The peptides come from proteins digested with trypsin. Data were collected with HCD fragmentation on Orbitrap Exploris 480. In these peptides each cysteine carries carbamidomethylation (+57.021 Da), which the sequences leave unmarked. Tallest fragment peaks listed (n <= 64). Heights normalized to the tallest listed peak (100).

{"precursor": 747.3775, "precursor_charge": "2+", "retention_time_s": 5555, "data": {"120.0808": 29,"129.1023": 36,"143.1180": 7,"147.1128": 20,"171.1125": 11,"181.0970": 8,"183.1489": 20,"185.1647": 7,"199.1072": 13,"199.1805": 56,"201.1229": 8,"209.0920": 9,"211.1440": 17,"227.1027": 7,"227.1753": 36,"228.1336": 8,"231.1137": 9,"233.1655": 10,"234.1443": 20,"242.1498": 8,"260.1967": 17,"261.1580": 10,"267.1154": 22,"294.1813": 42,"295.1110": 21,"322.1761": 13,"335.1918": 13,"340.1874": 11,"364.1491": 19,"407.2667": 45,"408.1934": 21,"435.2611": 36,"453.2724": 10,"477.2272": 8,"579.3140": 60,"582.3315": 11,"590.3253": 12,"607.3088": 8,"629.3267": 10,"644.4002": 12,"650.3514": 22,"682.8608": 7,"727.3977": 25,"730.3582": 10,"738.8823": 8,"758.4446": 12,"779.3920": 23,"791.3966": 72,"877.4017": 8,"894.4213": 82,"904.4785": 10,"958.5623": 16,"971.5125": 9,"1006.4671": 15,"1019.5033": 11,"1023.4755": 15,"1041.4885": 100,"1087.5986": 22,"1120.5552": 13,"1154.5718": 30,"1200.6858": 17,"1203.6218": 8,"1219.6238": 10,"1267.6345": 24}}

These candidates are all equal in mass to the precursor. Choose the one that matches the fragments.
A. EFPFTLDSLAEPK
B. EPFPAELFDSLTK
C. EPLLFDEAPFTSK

Option C: EPLLFDEAPFTSK.

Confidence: 0.99
Peak identities:
ion	m/z
y9	1041.4885
y8	894.4213
y5	579.3140
y1-H2O	129.1023
b4-H2O	435.2611
y10	1154.5718
imm F	120.0808
y7	779.3920
y6	650.3514
y2	234.1443
int. PL-CO	183.1489
y1	147.1128
int. PL	211.1440
y9-H2O	1023.4755
b3-H2O	322.1761
a2	199.1072
y3	335.1918
b3	340.1874
b5-H2O	582.3315
int. LF-CO	233.1655
int. LF	261.1580
b4	453.2724
b2-H2O	209.0920
y8-NH3	877.4017
b2	227.1027
y12^2	682.8608
Likely co-fragmented peptide: ILFTDIPSAEM[+15.9949]IK (2+, m/z 747.41): b2 227.1753, y2 260.1967, y5 607.3088, y7 791.3966, y8 904.4785, y9 1019.5033, y10 1120.5552